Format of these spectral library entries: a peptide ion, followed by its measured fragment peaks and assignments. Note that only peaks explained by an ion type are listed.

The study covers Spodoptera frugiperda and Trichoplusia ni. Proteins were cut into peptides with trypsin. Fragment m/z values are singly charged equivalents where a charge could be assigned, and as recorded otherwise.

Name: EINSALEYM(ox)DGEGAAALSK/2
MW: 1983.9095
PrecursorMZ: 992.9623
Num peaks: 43
129.066 98 GA internal
129.102 389 y1-H2O
130.086 178 y1-NH3
136.076 165 immonium Y
147.113 438 y1
174.087 116 NS-CO internal
184.072 237 NS-H2O internal
185.128 173 AL internal
202.082 625 NS internal
215.139 895 a2
216.134 205 y2-H2O
225.123 355 b2-H2O
228.135 194 IN internal
234.145 999 y2
243.134 599 b2
244.093 130 GEG internal
255.109 256 NSA-H2O internal
273.119 582 NSA internal
314.169 210 ALE internal
339.166 680 b3-H2O
347.229 621 y3
357.177 330 b3
386.205 191 INSA internal
418.266 667 y4
426.198 474 b4-H2O
444.210 150 b4
489.304 606 y5
497.232 757 b5-H2O
515.247 411 b5
560.342 202 y6
610.322 164 b6-H2O
617.362 694 y7
803.427 786 y9
918.458 464 y10
1001.490 361 y11-CH4SO
1065.490 400 y11
1164.553 626 y12-CH4SO
1228.551 552 y12
1293.595 462 y13-CH4SO
1357.594 347 y13
1406.677 370 y14-CH4SO
1470.677 307 y14
1477.719 96 y15-CH4SO
Match confidence: high